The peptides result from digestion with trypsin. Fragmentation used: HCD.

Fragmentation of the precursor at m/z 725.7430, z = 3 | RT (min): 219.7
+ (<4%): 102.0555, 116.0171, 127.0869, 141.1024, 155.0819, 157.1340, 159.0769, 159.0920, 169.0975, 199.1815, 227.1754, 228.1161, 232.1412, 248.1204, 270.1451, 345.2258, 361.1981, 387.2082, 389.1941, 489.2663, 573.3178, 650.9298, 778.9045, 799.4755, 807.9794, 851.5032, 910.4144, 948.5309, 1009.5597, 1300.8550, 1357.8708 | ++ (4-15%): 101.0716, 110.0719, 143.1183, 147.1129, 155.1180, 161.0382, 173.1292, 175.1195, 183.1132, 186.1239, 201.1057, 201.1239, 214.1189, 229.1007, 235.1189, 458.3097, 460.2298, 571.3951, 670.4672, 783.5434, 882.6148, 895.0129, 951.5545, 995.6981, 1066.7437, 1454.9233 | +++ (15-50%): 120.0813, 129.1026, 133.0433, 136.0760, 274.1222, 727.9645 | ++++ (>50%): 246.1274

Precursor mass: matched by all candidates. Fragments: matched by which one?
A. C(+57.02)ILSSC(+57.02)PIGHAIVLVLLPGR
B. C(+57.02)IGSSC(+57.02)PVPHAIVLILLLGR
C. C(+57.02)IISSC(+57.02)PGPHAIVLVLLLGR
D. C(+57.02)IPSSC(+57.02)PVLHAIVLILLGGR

C

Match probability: 99%
Identified fragments: a2 (246.1274), b2 (274.1222), y14²⁺ (727.9645), a1 (133.0433), y9 (995.6981), y10 (1066.7437), y8 (882.6148), y1 (175.1195), y18²⁺ (951.5545), int IS (201.1239), y17²⁺ (895.0129), Imm-H (110.0719), int IS-H2O (183.1132), y14 (1454.9233), y7 (783.5434), int PH (235.1189), y4 (458.3097), int PGPHA (460.2298), int IS-CO (173.1292), y5 (571.3951), y6 (670.4672), y2 (232.1412), y12 (1300.8550), y13 (1357.8708), y16²⁺ (851.5032), b3 (387.2082), int II-CO (199.1815), int PGPHAI (573.3178), int PG (155.0819), y3 (345.2258), int PG-CO (127.0869), y15²⁺ (807.9794), int PGPH (389.1941), y15-NH3²⁺ (799.4755), y12²⁺ (650.9298), int II (227.1754)